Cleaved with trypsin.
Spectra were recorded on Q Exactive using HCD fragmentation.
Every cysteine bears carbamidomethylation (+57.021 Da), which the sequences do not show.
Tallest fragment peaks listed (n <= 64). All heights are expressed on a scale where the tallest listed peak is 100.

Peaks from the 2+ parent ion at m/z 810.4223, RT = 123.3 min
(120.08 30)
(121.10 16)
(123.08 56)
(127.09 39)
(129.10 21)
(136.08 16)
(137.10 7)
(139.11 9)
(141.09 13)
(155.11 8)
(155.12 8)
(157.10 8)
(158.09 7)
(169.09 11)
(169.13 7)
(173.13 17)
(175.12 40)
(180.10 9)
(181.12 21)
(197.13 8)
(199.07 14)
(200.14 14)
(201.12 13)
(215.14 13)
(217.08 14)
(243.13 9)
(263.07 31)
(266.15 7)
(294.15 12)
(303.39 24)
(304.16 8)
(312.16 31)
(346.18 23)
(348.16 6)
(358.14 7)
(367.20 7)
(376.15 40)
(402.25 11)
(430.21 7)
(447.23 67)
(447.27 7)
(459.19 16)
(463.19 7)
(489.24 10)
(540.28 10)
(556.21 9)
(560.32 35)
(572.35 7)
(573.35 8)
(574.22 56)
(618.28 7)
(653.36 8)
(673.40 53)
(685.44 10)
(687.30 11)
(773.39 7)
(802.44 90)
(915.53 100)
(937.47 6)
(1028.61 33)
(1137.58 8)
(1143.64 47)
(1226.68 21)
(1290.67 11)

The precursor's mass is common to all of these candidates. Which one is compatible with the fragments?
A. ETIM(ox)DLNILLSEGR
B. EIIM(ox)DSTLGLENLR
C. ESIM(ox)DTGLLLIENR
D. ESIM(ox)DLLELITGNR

Select D (ESIM(ox)DLLELITGNR). The number of matched b and y ions is 1 for A, 5 for B, 5 for C and 11 for D.

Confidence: very strong
Identified fragments: 158.09 (y1-NH3), 173.13 (internal SI-CO), 175.12 (y1), 197.13 (internal IT-H2O), 199.07 (b2-H2O), 201.12 (internal SI), 215.14 (internal IT), 217.08 (b2), 243.13 (internal LE), 263.07 (internal M(ox)D), 312.16 (b3-H2O), 346.18 (y3), 348.16 (internal SIM(ox)), 376.15 (internal IM(ox)D), 430.21 (y4-NH3), 447.23 (y4), 459.19 (b4-H2O), 463.19 (internal SIM(ox)D), 489.24 (internal IM(ox)DL), 560.32 (y5), 574.22 (b5-H2O), 673.40 (y6), 687.30 (b6-H2O), 802.44 (y7), 915.53 (y8), 1028.61 (y9), 1143.64 (y10), 1226.68 (y11-CH4SO), 1290.67 (y11)